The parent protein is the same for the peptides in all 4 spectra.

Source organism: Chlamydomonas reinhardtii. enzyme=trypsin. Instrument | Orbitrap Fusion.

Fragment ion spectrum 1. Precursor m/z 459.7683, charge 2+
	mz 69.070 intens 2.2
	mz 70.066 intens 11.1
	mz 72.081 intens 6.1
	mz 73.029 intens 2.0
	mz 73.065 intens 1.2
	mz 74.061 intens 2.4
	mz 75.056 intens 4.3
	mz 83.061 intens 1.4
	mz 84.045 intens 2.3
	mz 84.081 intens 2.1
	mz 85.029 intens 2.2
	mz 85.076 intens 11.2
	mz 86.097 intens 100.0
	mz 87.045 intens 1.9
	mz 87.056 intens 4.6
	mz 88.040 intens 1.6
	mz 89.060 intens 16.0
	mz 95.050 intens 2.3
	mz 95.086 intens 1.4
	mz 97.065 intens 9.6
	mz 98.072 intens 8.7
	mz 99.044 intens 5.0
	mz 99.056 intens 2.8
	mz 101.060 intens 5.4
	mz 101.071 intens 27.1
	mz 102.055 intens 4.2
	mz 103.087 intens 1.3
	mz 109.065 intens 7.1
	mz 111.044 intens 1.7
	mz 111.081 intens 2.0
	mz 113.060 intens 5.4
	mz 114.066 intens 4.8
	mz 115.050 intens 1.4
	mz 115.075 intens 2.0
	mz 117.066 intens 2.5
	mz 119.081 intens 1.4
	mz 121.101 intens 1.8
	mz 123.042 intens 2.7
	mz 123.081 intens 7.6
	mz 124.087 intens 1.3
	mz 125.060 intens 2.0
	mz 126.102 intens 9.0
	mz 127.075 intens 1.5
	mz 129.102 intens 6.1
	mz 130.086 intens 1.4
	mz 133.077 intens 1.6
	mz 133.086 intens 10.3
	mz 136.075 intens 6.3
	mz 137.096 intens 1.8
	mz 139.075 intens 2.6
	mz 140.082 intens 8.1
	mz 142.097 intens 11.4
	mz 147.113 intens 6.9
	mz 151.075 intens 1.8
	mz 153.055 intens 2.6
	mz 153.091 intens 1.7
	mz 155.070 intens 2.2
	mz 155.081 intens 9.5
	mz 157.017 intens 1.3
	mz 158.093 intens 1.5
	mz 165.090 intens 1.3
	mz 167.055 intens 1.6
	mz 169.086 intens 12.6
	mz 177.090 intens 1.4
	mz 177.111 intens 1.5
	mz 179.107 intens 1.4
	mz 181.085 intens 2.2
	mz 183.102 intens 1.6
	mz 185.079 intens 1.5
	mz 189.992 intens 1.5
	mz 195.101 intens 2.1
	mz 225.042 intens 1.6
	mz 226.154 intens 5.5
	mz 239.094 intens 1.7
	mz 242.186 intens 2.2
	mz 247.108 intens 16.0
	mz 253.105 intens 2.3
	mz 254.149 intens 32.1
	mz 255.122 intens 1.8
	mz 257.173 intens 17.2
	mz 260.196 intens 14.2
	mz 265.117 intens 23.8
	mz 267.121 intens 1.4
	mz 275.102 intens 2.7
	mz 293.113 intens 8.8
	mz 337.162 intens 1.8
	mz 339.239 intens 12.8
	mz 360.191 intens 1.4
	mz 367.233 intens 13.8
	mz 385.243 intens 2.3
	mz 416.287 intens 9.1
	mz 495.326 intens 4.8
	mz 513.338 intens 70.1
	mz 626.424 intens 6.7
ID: EYIPGVLK, 99%
Fragment matches: 147.113: y1 | 260.196: y2 | 416.287: y4 | 513.338: y5 | 257.173: y5^2+ | 626.424: y6 | 293.113: b2 | 129.102: y1-H2O | 130.086: y1-NH3 | 242.186: y2-H2O | 275.102: b2-H2O | 102.055: a1 | 265.117: a2 | 155.081: int(PG) | 254.149: int(PGV) | 367.233: int(IPGV) | 70.066: imm(P) | 72.081: imm(V) | 84.045: imm(E-H2O) | 84.081: imm(K-NH3) | 86.097: imm(L/I) | 136.075: imm(Y)

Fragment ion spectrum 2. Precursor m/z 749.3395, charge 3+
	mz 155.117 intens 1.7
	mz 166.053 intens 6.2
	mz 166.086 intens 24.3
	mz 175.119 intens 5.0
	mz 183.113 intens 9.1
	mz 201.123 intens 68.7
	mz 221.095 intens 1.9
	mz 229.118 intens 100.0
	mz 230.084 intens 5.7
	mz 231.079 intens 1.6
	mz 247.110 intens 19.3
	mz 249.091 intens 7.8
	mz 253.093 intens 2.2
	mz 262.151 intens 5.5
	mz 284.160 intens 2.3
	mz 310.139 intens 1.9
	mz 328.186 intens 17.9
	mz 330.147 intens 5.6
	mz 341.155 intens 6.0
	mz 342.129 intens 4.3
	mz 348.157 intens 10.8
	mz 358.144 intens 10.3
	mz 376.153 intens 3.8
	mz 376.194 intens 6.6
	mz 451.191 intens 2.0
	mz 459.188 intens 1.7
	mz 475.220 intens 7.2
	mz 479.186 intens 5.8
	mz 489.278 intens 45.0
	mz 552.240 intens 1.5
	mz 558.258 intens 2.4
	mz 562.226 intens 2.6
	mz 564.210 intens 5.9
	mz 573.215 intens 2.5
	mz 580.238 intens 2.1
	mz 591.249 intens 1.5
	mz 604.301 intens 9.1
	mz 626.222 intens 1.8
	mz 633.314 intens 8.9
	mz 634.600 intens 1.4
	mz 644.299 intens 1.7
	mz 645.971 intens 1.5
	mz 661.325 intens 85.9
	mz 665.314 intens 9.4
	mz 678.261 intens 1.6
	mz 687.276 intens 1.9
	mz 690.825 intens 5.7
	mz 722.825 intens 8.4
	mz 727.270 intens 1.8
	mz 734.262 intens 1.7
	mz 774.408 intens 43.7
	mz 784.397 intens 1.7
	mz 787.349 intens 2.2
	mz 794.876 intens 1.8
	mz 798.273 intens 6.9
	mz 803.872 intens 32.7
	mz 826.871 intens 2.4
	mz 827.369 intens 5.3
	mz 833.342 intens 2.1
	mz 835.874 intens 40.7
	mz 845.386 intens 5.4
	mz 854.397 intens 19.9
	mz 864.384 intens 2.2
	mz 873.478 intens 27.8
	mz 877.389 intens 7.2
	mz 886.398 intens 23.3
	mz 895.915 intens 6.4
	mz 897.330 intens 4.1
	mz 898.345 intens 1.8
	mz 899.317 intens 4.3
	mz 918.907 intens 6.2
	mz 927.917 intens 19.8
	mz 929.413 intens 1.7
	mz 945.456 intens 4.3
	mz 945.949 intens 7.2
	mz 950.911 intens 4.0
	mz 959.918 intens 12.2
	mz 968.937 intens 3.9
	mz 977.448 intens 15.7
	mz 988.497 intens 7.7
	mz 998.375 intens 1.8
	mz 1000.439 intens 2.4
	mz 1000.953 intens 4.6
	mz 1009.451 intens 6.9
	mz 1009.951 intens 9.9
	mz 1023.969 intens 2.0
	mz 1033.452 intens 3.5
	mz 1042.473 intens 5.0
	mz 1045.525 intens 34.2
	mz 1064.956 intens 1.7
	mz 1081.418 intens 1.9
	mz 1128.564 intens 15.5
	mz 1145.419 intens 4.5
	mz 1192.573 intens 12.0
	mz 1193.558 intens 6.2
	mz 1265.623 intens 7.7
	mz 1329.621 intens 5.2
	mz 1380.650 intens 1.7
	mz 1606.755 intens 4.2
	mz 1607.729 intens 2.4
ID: VEVM(ox)TPEDHM(ox)GDVIGDLNSR, 99%
Fragment matches: 175.119: y1 | 262.151: y2 | 376.194: y3 | 489.278: y4 | 604.301: y5 | 661.325: y6 | 774.408: y7 | 873.478: y8 | 988.497: y9 | 1045.525: y10 | 1329.621: y12 | 665.314: y12^2+ | 722.825: y13^2+ | 787.349: y14^2+ | 835.874: y15^2+ | 886.398: y16^2+ | 959.918: y17^2+ | 1009.451: y18^2+ | 229.118: b2 | 328.186: b3 | 475.220: b4 | 687.276: b12^2+ | 644.299: y6-NH3 | 1128.564: y11-CH4SO | 1265.623: y12-CH4SO | 633.314: y12-CH4SO^2+ | 1380.650: y13-CH4SO | 690.825: y13-CH4SO^2+ | 803.872: y15-CH4SO^2+ | 826.871: y15-H2O^2+ | 827.369: y15-NH3^2+ | 854.397: y16-CH4SO^2+ | 877.389: y16-H2O^2+ | 927.917: y17-CH4SO^2+ | 950.911: y17-H2O^2+ | 977.448: y18-CH4SO^2+ | 1000.439: y18-H2O^2+ | 1064.956: y19-H2O^2+ | 558.258: b5-H2O | 678.261: b12-H2O^2+ | 201.123: a2 | 221.095: int(M(ox)T-CO) | 231.079: int(M(ox)T-H2O) | 247.110: int(VM(ox)) | 249.091: int(M(ox)T) | 253.093: int(DH) | 330.147: int(VM(ox)T-H2O) | 342.129: int(PED) | 348.157: int(VM(ox)T) | 358.144: int(EVM(ox)-H2O) | 376.153: int(EVM(ox)) | 479.186: int(PEDH) | 626.222: int(PEDHM(ox)) | 1009.951: y18^2+ 13C

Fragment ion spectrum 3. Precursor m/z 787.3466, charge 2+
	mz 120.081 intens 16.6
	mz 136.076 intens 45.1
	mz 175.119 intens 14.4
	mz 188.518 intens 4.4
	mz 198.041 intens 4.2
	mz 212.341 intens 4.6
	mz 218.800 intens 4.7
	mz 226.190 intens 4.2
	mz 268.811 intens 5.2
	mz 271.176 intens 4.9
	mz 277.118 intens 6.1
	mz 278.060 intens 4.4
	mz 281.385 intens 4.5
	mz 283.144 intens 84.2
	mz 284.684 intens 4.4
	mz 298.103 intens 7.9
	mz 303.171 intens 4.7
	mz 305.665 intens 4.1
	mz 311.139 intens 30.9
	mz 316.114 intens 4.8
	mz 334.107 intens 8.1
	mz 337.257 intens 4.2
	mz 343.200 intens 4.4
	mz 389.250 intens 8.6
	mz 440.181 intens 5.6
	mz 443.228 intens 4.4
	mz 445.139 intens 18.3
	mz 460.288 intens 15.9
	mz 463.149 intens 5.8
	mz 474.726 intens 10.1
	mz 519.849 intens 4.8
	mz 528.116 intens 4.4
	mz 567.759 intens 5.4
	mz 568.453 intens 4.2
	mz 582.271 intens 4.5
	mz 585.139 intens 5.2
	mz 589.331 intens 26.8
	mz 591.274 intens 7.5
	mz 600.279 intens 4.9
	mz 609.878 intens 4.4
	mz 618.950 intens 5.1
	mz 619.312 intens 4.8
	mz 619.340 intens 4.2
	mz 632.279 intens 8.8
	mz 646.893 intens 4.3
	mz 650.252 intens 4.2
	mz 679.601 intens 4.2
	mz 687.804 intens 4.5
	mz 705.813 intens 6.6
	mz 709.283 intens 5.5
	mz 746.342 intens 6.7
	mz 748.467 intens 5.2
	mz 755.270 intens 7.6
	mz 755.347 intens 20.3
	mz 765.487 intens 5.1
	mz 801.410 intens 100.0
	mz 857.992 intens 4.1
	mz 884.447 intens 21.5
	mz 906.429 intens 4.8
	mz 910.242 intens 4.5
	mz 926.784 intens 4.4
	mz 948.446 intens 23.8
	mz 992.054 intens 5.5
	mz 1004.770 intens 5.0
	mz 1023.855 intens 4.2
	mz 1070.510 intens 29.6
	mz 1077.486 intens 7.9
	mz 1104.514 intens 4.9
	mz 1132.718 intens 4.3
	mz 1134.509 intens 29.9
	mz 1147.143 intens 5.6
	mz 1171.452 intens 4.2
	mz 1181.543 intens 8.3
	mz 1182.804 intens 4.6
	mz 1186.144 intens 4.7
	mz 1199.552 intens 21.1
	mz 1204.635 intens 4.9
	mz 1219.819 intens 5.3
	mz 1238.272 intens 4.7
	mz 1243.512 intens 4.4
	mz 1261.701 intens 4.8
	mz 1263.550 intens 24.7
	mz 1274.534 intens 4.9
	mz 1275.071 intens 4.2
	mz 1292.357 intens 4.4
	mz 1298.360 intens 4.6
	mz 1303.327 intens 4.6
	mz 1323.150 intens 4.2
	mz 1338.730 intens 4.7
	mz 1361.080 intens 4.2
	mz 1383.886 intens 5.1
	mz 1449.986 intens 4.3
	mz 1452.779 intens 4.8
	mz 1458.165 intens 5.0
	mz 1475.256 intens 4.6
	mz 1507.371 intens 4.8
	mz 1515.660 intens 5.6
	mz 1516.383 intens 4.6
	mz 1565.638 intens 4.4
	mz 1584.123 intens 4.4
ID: YFEGEM(ox)PDEATIR, 99%
Fragment matches: 175.119: y1 | 389.250: y3 | 460.288: y4 | 589.331: y5 | 801.410: y7 | 948.446: y8 | 474.726: y8^2+ | 1077.486: y9 | 1134.509: y10 | 567.759: y10^2+ | 1263.550: y11 | 632.279: y11^2+ | 705.813: y12^2+ | 311.139: b2 | 440.181: b3 | 271.176: y2-NH3 | 884.447: y8-CH4SO | 1070.510: y10-CH4SO | 1199.552: y11-CH4SO | 600.279: y11-CH4SO^2+ | 709.283: b6-CH4SO | 755.270: b6-H2O | 283.144: a2 | 755.347: precursor-CH4SO^2+ | 277.118: int(FE) | 298.103: int(EGE-H2O) | 316.114: int(EGE) | 334.107: int(GEM(ox)) | 463.149: int(EGEM(ox)) | 120.081: imm(F) | 136.076: imm(Y)

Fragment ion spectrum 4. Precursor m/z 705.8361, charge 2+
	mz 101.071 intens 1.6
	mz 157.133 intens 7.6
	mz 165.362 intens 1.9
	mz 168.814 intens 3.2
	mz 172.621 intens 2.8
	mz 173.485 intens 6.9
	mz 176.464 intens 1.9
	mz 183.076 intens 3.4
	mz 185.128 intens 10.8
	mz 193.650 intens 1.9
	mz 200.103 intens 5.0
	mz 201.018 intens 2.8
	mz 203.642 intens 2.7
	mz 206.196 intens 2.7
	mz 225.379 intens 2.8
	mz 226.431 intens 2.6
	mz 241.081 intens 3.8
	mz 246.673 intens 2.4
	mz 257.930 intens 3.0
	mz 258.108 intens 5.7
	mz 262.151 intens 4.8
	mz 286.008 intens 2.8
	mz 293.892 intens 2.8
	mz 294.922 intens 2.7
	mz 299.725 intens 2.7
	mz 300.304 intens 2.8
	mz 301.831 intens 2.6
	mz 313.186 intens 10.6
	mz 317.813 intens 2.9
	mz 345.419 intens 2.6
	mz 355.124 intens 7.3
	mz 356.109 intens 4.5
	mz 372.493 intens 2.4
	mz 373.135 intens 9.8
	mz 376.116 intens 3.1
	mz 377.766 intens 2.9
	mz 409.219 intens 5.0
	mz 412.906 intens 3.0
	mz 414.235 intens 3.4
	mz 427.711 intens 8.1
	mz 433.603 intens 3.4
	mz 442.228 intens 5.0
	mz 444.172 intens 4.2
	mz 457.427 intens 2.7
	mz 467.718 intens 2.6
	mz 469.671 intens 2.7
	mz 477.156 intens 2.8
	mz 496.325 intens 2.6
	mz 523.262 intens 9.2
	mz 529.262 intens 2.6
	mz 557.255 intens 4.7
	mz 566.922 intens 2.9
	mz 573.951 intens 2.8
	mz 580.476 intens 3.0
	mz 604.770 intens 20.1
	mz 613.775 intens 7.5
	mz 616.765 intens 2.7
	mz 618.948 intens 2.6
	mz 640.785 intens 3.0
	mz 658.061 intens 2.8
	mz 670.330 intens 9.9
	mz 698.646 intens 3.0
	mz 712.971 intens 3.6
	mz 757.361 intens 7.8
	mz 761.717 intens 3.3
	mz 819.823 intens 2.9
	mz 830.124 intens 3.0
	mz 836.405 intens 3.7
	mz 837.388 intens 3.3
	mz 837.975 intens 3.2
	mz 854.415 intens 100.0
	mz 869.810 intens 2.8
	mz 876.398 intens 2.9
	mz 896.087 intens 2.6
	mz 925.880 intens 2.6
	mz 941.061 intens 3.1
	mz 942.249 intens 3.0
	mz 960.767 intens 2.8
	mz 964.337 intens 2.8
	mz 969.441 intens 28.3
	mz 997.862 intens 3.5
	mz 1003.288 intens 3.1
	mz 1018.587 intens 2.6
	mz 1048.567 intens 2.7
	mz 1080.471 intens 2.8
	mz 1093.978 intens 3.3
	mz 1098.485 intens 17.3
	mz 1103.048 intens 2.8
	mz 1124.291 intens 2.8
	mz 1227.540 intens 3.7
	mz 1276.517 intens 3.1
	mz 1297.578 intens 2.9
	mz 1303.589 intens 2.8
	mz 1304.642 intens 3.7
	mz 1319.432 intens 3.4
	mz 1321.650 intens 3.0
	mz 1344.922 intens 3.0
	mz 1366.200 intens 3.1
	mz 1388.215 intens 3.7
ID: LAQEDPSFNFSR, 99%
Fragment matches: 262.151: y2 | 409.219: y3 | 523.262: y4 | 670.330: y5 | 757.361: y6 | 854.415: y7 | 427.711: y7^2+ | 969.441: y8 | 1098.485: y9 | 613.775: y10^2+ | 1297.578: y11 | 185.128: b2 | 313.186: b3 | 442.228: b4 | 557.255: b5 | 836.405: y7-H2O | 837.388: y7-NH3 | 1080.471: y9-H2O | 604.770: y10-H2O^2+ | 640.785: y11-NH3^2+ | 157.133: a2 | 414.235: a4 | 529.262: a5 | 200.103: int(AQ) | 258.108: int(QE) | 355.124: int(QED-H2O) | 373.135: int(QED) | 444.172: int(AQED) | 101.071: imm(Q)

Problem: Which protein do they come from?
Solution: Elongation factor G, chloroplastic (CHLRE_02g076250v5, A0A2K3E076).

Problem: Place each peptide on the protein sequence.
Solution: YFEGEMPDEATIR (308-320), LAQEDPSFNFSR (509-520), EYIPGVLK (615-622), VEVMTPEDHMGDVIGDLNSR (686-705).

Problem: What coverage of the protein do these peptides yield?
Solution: That is 53 of 776 residues, so 7%.